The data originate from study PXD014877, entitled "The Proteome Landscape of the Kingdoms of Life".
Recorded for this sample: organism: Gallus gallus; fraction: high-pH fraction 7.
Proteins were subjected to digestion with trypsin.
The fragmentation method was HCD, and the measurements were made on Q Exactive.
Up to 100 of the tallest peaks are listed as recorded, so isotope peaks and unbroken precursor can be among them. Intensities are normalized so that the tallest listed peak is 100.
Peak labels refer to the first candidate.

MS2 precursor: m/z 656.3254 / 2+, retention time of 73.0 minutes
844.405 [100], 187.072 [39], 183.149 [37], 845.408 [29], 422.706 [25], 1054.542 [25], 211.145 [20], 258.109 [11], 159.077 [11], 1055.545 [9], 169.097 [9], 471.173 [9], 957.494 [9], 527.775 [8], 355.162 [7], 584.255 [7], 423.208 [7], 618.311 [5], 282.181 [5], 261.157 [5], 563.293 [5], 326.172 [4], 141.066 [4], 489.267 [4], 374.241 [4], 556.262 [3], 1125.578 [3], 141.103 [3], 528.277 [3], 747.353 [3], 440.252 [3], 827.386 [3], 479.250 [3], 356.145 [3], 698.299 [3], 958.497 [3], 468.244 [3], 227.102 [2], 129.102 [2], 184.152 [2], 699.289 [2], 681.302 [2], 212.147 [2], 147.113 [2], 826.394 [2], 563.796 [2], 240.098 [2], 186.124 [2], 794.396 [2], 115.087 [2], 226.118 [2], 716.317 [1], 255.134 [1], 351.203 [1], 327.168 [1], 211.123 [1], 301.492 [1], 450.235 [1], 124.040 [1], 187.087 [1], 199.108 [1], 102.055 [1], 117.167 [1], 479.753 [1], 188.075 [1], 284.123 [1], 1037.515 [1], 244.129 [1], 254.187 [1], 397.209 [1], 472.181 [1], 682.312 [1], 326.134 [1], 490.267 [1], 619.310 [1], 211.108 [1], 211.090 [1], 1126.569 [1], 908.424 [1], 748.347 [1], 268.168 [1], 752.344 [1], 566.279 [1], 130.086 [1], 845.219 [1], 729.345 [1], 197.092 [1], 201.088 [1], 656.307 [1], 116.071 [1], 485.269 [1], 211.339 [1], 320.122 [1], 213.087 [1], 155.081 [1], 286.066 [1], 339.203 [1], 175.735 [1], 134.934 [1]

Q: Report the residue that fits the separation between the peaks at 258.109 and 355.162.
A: The spacing comes out at 97.053. That corresponds to proline (P), residue mass 97.053.

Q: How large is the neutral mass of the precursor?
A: Mass (neutral) 1310.636 Da, computed as (m/z − 1.00728) × 2.

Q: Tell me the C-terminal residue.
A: Lysine, written K.

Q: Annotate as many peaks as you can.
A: 102.055 = imm E | 129.102 = y1-H2O | 130.086 = y1-NH3 | 141.103 = AP-CO internal | 147.113 = y1 | 159.077 = a2 | 169.097 = AP internal | 183.149 = PL-CO internal | 184.152 = PL-CO internal 13C | 187.072 = b2 | 188.075 = b2 13C | 199.108 = PE-CO internal | 201.088 = EA internal | 211.145 = PL internal | 212.147 = PL internal 13C | 227.102 = PE internal | 240.098 = b3-H2O | 244.129 = y2-NH3 | 258.109 = b3 | 261.157 = y2 | 282.181 = APL internal | 327.168 = a4 | 355.162 = b4 | 356.145 = PEE internal | 374.241 = y3 | 422.706 = y7++ | 423.208 = y7++ 13C | 440.252 = a5 | 450.235 = b5-H2O | 468.244 = b5 | 471.173 = PEED internal | 472.181 = PEED internal 13C | 479.250 = y8++ | 479.753 = y8++ 13C | 489.267 = y4 | 490.267 = y4 13C | 527.775 = y9++ | 528.277 = y9++ 13C | 563.293 = y10++ | 563.796 = y10++ 13C | 566.279 = PLPEE internal | 584.255 = PEEDI internal | 618.311 = y5 | 619.310 = y5 13C | 698.299 = PEEDIN internal | 729.345 = y6-H2O | 747.353 = y6 | 826.394 = y7-H2O | 827.386 = y7-NH3 | 844.405 = y7 | 845.408 = y7 13C | 957.494 = y8 | 958.497 = y8 13C | 1037.515 = y9-NH3 | 1054.542 = y9 | 1055.545 = y9 13C | 1125.578 = y10

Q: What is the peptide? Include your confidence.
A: GEAPLPEEDINK
Reliability: 0.99
Competing matches: none

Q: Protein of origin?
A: Eukaryotic translation initiation factor 3 subunit H (EIF3H, Q5ZLE6, Gallus gallus), residues 288 to 299.

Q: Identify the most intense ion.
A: mz=844.405; ion=y7; description=the last 7 residues (PEEDINK), charge 1+

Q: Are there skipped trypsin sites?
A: No site was missed.

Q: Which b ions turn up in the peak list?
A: b2, b3, b4 and b5.